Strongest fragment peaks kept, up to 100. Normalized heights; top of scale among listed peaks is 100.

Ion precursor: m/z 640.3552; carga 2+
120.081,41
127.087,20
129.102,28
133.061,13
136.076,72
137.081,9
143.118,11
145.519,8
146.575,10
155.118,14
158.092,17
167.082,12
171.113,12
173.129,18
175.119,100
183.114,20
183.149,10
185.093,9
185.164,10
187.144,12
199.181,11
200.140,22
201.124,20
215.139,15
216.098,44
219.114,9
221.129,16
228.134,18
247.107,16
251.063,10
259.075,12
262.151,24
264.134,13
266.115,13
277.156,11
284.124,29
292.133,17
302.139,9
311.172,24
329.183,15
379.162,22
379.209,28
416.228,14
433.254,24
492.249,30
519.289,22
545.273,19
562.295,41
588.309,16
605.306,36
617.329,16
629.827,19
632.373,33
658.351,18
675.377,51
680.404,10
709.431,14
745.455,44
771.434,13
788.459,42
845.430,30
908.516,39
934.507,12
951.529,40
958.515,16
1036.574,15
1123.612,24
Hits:
1. ISQYLLEK[+43.0058]SR (prob. 0.90)
PTMs: carbamylation on K8
Molecular formula: C56H94N16O18
Intensity explained: 48%
Backbone bonds with an ion: 8 of 9
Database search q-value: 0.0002
Observed mass: 1278.696 Da
Order taken from the database: I1-S2
Ion assignments: 136.076: immonium Y, 158.092: y1-NH3, 173.129: a2, 175.119: y1, 183.114: b2-H2O, 201.124: b2, 216.098: internal-SQ, 262.151: y2, 277.156: internal-YL, 311.172: b3-H2O, 329.183: b3, 379.162: internal-SQY, 416.228: y3-NH3, 433.254: y3, 492.249: b4, 545.273: y4-NH3, 562.295: y4, 588.309: b5-NH3, 658.351: y5-NH3, 675.377: y5, 771.434: y6-NH3, 788.459: y6, 934.507: y7-NH3, 951.529: y7

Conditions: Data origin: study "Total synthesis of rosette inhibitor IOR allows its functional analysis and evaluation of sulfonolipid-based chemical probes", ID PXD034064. Digested with trypsin.